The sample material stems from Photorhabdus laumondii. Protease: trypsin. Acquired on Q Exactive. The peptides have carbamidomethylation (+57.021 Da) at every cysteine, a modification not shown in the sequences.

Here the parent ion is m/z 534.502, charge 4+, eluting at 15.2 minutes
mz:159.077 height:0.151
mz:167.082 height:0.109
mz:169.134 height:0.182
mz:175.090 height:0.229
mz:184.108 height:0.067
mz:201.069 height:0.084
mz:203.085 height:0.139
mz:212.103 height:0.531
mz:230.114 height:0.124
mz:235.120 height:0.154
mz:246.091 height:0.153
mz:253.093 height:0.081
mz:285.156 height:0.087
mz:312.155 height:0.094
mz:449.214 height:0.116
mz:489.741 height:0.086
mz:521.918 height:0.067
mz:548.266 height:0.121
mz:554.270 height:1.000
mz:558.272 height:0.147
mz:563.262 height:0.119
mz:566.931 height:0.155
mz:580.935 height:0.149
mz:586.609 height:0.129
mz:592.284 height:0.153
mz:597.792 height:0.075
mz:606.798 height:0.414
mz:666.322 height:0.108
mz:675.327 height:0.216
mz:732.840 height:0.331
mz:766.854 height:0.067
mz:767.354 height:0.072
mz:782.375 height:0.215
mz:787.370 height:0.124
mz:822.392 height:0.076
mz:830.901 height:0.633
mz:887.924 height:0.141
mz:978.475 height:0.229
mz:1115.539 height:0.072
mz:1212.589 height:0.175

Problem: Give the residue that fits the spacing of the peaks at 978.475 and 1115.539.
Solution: The difference is 137.064, which corresponds to histidine (H), residue mass 137.059.

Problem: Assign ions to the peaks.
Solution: 978.475 is y10, 489.741 is y10 2+, 1115.539 is y11 +H, 558.272 is y11 2+, 1212.589 is y12 +P, 606.798 is y12 2+, 675.327 is y13 2+ +H, 732.840 is y14 2+ +D, 782.375 is y15 2+ +V, 521.918 is y15 3+, 830.901 is y16 2+ +P, 554.270 is y16 3+, 887.924 is y17 2+ +N, 592.284 is y17 3+, 159.077 is b2 +GT, 230.114 is b3 +A, 597.792 is y12-H2O 2+, 666.322 is y13-H2O 2+, 822.392 is y16-NH3 2+, 212.103 is b3-H2O, 175.090 is internal AM-CO, 203.085 is internal AM, 235.120 is internal HP, 246.091 is internal MN, 253.093 is internal DH, 312.155 is internal PVD, 449.214 is internal PVDH

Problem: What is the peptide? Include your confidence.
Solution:
1. GTAMNPVDHPHGGGEGRNFGK | very high, 99%